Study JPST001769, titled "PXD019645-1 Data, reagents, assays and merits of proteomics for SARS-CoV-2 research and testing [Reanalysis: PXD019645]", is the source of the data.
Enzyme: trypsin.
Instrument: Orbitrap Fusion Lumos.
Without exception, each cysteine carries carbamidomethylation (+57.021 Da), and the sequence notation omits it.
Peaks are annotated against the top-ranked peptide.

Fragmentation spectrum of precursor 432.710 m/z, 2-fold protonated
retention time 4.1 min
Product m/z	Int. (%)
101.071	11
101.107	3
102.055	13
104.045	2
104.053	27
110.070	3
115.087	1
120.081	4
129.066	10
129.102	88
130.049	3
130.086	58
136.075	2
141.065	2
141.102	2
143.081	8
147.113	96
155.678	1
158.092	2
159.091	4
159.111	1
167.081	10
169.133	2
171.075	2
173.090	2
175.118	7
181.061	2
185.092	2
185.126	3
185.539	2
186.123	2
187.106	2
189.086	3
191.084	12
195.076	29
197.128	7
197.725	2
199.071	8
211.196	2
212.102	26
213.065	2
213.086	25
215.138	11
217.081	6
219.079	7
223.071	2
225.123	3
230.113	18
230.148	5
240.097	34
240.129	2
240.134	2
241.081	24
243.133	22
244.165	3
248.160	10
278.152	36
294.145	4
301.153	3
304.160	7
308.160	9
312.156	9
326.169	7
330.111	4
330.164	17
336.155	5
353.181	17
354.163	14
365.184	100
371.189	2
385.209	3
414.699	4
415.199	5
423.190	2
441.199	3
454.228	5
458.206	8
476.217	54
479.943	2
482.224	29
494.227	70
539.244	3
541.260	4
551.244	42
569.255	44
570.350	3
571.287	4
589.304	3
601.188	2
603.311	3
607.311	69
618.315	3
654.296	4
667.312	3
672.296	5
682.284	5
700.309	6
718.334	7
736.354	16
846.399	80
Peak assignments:
- 101.071: a1
- 101.107: imm. K
- 102.055: imm. E
- 104.053: imm. M
- 129.102: y1-H2O
- 130.086: y1-NH3
- 147.113: y1
- 189.086: int. ES-CO
- 191.084: int. SM-CO
- 199.071: int. ES-H2O
- 215.138: int. EL-CO
- 217.081: int. ES
- 219.079: int. SM
- 225.123: int. EL-H2O
- 230.113: a2
- 240.097: b2-H2O
- 241.081: b2-NH3
- 243.133: int. EL
- 278.152: y2
- 304.160: y5^2
- 312.156: int. LES-H2O
- 330.164: int. LES
- 353.181: b3-H2O
- 354.163: b3-NH3
- 365.184: y3
- 371.189: b3
- 476.217: y4-H2O
- 482.224: b4-H2O
- 494.227: y4
- 569.255: b5-H2O
- 589.304: y5-H2O
- 607.311: y5
- 736.354: y6
Proposed sequence: QELESMK
How sure: 0.99
Other candidates: n/a
Molecular formula: C35H61N9O14S; Cleavages seen: 6 of 6; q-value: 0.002; Order taken from the database: none